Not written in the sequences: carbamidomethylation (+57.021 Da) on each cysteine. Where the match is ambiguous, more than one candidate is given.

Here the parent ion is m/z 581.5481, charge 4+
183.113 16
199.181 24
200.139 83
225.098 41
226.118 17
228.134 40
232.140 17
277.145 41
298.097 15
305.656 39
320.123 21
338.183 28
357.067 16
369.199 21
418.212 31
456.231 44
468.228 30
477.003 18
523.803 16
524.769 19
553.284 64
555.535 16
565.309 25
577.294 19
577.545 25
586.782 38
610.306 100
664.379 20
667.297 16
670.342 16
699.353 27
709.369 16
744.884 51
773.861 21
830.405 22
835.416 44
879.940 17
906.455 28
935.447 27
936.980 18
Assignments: 232.140 y2 +GR; 369.199 y3 +H; 456.231 y4 +S; 553.284 y5 +P; 277.145 y5^2+; 610.306 y6 +G; 305.656 y6^2+; 835.416 y8 +PQ; 418.212 y8^2+; 906.455 y9 +A; 586.782 y11^2+ +HE; 773.861 y14^2+ +TLC; 830.405 y15^2+ +L; 879.940 y16^2+ +V; 670.342 y18^3+ +HL; 699.353 y19^3+ +S; 524.769 y19^4+; 228.134 b2 +NL; 565.309 b5 +SHL; 664.379 b6 +V; 709.369 b12^2+; 744.884 b13^2+ +A; 200.139 a2; 577.294 precursor-NH3^4+; 225.098 int(SH); 226.118 int(PQ); 298.097 int(CH); 338.183 int(LSH); 577.545 precursor-NH3^4+ 13C
Rank 1: NLSHLVLTLCHEAPQGPSHGR (0.99)
Elemental formula: C99H159N33O30S | Monoisotopic mass: 2322.1651 Da | Error: -0.8 ppm | Share of listed intensity explained: 82% | Backbone bonds with an ion: 13 of 20

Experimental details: The sample: organism: Botrytis cinerea; strain: B05.10; material: mycelium; genotype: wild type; medium: YEPD; extract: anti-lactyllysine enriched tryptic peptides. Cleavage enzyme: trypsin. MS instrument: Q Exactive HF | fragmentation: HCD.